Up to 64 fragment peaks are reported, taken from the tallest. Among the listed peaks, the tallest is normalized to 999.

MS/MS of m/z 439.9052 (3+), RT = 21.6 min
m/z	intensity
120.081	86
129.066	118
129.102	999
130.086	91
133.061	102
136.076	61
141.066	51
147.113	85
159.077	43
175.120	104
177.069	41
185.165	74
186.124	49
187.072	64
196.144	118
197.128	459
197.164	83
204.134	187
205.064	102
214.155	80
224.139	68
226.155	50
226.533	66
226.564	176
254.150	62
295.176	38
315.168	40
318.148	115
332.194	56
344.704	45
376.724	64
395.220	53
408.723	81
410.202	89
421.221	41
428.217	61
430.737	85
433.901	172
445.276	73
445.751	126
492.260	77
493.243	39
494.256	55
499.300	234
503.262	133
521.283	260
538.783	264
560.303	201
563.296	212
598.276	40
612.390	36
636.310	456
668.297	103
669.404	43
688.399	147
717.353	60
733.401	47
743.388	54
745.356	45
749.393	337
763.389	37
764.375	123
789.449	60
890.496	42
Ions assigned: 147.113: y1; 204.134: y2; 332.194: y3; 445.276: y4; 560.303: y5; 688.399: y6; 344.704: y6^2; 789.449: y7; 890.496: y8; 445.751: y8^2; 503.262: y9^2; 538.783: y10^2; 428.217: b4; 129.102: y1-H2O; 130.086: y1-NH3; 186.124: y2-H2O; 315.168: y3-NH3; 494.256: y9-H2O^2; 224.139: b2-H2O; 295.176: b3-H2O; 410.202: b4-H2O; 214.155: a2; 433.901: p-H2O^3
Assignment: QIADTTKDLQGK [almost certain]
Modified residues: none
Chemical formula: C55H96N16O21
Theoretical neutral mass: 1316.6936 Da
Precursor mass error: +0.1 ppm
Intensity explained: 41%
Backbone bonds with an ion: 10 of 11
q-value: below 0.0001
Protein: S-layer protein (Ferpe_1923, H9UEM9)
Organism: Fervidobacterium pennivorans
Looks chimeric with: M[+15.9949]GIAAVM[+15.9949]R (2+, m/z 440.72): 175.120: y1; 205.064: b2; 318.148: b3; 421.221: y3; 492.260: y4; 563.296: y5; 733.401: y7

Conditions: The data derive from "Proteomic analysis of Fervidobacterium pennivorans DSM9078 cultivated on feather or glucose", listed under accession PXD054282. Organism of origin: Fervidobacterium pennivorans DSM 9078. Recorded for this sample: strain: DSM 9078; genome: CP003260. Proteolysis: trypsin. The spectra were recorded on Orbitrap Exploris 480.